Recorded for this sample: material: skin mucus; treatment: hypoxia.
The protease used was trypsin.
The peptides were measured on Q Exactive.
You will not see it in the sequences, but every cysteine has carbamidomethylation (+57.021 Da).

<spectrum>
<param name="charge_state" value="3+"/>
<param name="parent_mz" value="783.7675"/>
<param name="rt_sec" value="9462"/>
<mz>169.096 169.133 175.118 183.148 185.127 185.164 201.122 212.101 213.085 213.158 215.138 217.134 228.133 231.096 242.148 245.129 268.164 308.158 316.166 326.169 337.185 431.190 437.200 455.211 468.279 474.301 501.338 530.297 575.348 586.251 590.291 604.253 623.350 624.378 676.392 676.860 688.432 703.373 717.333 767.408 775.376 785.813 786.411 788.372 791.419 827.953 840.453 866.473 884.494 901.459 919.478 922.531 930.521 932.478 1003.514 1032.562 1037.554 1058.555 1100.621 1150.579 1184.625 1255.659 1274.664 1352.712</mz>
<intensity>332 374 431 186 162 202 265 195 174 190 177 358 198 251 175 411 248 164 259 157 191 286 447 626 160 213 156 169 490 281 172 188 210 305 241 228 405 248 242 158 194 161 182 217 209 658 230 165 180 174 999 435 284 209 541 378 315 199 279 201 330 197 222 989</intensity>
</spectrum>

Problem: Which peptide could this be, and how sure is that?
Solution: LMALTPASVLPAFDSFLTSLVR 99%

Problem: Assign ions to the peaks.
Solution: 175.12 [y1], 217.13 [a2], 245.13 [b2], 316.17 [b3], 431.19 [int PAFD], 468.28 [int PASVL], 474.30 [y4], 530.30 [b5], 575.35 [y5], 676.86 [y12^2+], 688.43 [y6], 767.41 [b8-H2O], 866.47 [b9-H2O], 884.49 [b9], 922.53 [y8], 1037.55 [y9], 1184.63 [y10], 1255.66 [y11], 1352.71 [y12]

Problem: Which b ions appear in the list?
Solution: b2, b3, b5 and b9.

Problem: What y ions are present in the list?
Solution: y1, y4, y5, y6, y8, y9, y10, y11 and y12.

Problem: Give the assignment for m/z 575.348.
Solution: Peak m/z 575.348 -> y5: the last 5 residues (TSLVR), charge 1+.

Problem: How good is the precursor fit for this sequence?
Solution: m/z (calc) = 783.7677; error = -0.3 ppm.